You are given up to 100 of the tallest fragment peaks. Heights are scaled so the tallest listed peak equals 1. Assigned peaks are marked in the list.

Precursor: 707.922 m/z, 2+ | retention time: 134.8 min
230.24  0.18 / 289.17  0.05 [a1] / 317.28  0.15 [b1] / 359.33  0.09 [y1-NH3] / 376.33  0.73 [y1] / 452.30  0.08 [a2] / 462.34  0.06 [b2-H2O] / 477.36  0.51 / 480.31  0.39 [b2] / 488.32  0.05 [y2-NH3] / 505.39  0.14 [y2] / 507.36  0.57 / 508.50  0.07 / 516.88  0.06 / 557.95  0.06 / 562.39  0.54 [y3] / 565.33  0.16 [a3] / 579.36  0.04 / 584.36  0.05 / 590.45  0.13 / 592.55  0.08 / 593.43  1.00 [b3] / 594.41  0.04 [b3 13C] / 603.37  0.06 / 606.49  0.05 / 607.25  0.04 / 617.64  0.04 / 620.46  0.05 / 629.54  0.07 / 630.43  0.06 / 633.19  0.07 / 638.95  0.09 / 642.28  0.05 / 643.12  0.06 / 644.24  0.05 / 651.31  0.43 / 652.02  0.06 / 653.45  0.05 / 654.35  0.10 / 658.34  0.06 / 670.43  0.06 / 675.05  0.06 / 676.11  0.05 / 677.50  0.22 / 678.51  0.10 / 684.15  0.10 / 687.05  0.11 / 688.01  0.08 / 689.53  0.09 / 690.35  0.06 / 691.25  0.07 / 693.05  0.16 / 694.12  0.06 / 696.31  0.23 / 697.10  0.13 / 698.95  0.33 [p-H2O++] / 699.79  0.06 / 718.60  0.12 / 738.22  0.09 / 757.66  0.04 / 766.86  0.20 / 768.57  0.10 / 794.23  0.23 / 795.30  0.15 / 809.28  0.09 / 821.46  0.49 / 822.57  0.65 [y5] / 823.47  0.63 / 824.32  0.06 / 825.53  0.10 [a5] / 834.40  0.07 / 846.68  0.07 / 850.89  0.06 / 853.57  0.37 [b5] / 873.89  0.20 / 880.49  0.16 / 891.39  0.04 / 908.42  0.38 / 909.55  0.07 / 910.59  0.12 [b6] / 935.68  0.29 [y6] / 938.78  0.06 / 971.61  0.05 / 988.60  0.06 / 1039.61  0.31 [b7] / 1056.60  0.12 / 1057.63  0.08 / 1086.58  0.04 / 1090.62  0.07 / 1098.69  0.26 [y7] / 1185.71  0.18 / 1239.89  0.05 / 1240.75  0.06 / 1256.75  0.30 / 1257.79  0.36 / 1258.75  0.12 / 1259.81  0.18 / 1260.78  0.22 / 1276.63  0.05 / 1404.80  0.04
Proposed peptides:
#1 (+229.16)-SYILFGEK(+229.16) [very high]
Molecular formula: C62[13C]8H109N11[15N]2O17
Theoretical neutral mass: 1413.8273 Da
From protein: ER degradation-enhancing alpha-mannosidase-like protein 1 (EDEM1, Q92611)
Location: 379-386
Species: Homo sapiens
Observed mass: 1413.829 Da
Order not shown by the fragments: L4-F5

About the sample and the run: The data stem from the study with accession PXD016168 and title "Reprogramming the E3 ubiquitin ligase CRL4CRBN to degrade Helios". Species of origin: Homo sapiens. The sample: run type: fraction series; strain: Jurkat; material: cells; health: T-cell acute lymphoblastic leukemia cell line; time: 4 hours; tmt channels: vehicle (DMSO) x3, ALV1 1 µM, ALV2 1 µM; fraction: 24. enzyme=trypsin. Instrument = Orbitrap Fusion Lumos; fragmentation = CID. MS2 resolution: low (0.5 m/z tolerance).